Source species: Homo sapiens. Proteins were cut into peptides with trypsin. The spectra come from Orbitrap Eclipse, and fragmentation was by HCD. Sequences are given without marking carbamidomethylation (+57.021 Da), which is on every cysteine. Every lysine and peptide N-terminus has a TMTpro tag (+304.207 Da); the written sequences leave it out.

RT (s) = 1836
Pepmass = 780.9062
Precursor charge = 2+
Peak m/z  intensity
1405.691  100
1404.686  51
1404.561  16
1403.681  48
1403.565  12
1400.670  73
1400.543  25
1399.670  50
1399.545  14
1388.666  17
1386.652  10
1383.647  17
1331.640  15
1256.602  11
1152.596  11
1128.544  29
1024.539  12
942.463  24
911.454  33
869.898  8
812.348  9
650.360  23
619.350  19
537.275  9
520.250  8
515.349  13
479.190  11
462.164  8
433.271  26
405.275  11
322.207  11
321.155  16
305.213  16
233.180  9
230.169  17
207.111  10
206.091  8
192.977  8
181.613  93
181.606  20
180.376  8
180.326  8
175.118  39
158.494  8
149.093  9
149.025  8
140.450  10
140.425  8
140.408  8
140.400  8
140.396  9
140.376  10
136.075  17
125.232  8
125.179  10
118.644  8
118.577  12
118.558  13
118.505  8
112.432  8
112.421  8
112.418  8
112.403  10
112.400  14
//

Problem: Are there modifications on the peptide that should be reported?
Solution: No.

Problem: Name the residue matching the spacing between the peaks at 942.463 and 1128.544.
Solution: The two peaks differ by 186.081; this matches tryptophan (W), residue mass 186.079.

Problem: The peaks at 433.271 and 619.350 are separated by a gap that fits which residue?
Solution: They sit 186.079 apart, and that matches tryptophan (W) (residue mass 186.079).

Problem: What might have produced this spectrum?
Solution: {"QWYEIQAYR": "confident, 99%"}

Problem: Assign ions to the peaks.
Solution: 136.075 Imm-Y | 175.118 y1 | 305.213 whole tag | 321.155 y2-NH3 | 405.275 a1 | 433.271 b1 | 479.190 int. WYE | 520.250 y4-NH3 | 537.275 y4 | 619.350 b2 | 650.360 y5 | 911.454 b4 | 942.463 y7 | 1024.539 b5 | 1128.544 y8 | 1152.596 b6

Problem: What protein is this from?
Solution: Fanconi anemia group J protein (BRIP1, Q9BX63), residues 815 to 823.

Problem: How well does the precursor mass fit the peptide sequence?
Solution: That is an error of -5.0 ppm, since the calculated m/z is 780.9101.

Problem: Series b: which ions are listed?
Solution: b1, b2, b4, b5 and b6.

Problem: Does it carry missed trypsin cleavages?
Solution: The peptide contains none.